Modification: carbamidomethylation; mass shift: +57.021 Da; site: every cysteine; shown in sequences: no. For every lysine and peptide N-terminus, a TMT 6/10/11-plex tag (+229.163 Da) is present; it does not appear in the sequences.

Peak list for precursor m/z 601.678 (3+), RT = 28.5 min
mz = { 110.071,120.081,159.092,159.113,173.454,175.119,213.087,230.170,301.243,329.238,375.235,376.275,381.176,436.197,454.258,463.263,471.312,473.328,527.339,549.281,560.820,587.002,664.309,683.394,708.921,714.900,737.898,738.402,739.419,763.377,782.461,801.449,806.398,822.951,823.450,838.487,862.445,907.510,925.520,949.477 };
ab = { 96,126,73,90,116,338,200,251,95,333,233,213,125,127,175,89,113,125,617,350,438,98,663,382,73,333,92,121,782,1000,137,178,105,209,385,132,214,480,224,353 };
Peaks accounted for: -
Candidate peptides: unknown

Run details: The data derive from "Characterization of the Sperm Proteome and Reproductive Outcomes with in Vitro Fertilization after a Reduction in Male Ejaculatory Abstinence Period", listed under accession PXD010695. This one is from Homo sapiens. Recorded for this sample: material: sperm from semen; clinical group: normal. The sample was digested using trypsin. Setup: Orbitrap Fusion, HCD.